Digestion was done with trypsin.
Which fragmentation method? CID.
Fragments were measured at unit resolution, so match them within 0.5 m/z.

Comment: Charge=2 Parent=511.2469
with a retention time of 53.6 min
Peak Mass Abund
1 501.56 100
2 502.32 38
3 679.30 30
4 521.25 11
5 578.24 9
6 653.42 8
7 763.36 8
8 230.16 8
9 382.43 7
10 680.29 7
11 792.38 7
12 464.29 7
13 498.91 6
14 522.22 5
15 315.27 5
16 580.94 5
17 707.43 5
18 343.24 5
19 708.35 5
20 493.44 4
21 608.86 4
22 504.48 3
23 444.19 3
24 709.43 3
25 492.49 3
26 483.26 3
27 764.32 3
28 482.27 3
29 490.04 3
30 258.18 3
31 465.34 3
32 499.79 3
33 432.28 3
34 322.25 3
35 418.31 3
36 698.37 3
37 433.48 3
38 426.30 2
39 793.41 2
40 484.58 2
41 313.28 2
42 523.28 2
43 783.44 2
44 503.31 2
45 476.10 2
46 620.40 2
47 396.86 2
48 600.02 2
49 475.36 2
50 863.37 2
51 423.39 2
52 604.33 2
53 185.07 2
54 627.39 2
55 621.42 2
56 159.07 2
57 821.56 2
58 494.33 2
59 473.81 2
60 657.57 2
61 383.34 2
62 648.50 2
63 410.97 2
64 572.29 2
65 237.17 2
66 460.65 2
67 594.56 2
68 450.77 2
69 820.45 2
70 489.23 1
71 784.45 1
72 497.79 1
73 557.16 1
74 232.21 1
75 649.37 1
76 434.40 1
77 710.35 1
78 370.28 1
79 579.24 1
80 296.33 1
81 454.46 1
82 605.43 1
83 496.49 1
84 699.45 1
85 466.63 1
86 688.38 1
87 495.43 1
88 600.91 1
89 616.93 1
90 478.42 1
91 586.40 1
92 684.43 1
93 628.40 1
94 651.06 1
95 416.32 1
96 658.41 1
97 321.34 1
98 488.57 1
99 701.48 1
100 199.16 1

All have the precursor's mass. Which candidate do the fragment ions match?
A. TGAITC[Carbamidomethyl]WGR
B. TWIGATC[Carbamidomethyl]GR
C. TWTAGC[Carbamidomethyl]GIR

Choice A, TGAITC[Carbamidomethyl]WGR.

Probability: 99%
Explained peaks:
| m/z | ion |
|---|---|
| 230.16 | b3 |
| 343.24 | b4 |
| 418.31 | y3 |
| 426.30 | b5-H2O |
| 444.19 | b5 |
| 578.24 | y4 |
| 579.24 | y4 isotope |
| 679.30 | y5 |
| 680.29 | y5 isotope |
| 792.38 | y6 |
| 793.41 | y6 isotope |